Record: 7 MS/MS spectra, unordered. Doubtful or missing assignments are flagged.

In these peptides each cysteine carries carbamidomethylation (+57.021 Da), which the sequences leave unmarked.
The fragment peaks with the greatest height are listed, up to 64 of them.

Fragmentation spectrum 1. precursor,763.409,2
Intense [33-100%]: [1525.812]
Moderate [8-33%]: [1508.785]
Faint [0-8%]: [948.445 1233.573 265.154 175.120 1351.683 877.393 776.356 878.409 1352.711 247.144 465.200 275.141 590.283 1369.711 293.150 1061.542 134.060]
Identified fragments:
175.120  y1
1369.711  y12
1351.683  b12
1352.711  y12-NH3
1525.812  precursor
Sequences that fit: {"RYNIISTGALFDR": 0.60, "anything else": 0.40}

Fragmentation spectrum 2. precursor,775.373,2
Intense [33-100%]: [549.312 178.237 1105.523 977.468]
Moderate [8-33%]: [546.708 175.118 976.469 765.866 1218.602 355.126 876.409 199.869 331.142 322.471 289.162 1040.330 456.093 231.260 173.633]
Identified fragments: -
Sequences that fit: no peptide assigned

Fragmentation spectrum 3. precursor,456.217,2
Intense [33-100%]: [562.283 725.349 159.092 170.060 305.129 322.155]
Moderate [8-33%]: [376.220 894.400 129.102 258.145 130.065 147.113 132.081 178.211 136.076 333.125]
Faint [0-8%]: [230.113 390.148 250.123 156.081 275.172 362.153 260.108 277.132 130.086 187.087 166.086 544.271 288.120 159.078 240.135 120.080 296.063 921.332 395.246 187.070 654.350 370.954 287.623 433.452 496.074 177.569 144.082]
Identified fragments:
147.113  y1
275.172  y2
376.220  y3
562.283  y5
725.349  y6
129.102  y1-H2O
130.086  y1-NH3
258.145  y2-NH3
544.271  y5-H2O
322.155  a2
159.078  int GE-CO
187.070  int GE
230.113  int TQ
288.120  int GET
136.076  imm Y
159.092  imm W
Sequences that fit: {"WYGETQK": 0.95}
Matched intensity: 61%

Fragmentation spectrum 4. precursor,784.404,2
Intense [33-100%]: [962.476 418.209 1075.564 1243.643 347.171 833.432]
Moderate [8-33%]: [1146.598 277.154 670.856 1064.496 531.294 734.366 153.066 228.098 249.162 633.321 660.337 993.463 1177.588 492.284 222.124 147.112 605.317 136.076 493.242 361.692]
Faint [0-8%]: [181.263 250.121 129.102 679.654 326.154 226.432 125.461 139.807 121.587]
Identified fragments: -
Sequences that fit: no confident match

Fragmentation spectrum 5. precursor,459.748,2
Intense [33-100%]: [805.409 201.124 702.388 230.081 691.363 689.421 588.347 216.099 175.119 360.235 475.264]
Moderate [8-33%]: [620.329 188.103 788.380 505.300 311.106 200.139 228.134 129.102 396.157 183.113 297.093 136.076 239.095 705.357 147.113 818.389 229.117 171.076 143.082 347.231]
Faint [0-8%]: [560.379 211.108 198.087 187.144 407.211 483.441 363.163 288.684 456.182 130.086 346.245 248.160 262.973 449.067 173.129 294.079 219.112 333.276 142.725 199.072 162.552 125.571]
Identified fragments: -
Sequences that fit: no peptide assigned

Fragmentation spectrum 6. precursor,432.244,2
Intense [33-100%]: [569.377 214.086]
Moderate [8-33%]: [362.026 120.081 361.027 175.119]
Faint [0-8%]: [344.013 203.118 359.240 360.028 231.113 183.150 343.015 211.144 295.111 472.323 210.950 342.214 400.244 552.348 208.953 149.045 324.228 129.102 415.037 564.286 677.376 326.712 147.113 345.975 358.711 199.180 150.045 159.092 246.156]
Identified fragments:
175.119  y1
246.156  y2
359.240  y3
472.323  y4
569.377  y5
358.711  y6++
295.111  b2
342.214  y3-NH3
552.348  y5-NH3
326.712  y6-CH4SO++
231.113  b2-CH4SO
400.244  precursor-CH4SO++
183.150  int PI-CO
211.144  int PI
324.228  int PIL
120.081  imm F
Sequences that fit: {"FM[+15.9949]PILAR": 0.98}
Matched intensity: 53%

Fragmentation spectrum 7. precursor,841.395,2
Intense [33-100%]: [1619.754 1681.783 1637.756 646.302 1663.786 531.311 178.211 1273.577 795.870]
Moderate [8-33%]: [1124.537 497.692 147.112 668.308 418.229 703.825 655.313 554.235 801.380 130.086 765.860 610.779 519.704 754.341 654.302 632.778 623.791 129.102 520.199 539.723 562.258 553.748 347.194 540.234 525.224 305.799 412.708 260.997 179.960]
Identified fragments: -
Sequences that fit: unidentified

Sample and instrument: The study covers Spodoptera frugiperda and Trichoplusia ni. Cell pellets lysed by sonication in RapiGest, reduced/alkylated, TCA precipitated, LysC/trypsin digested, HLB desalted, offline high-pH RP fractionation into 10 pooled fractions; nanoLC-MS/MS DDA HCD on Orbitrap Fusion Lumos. The digesting enzyme was trypsin. Fragment peaks have been charge-reduced to 1+ wherever their charge could be determined.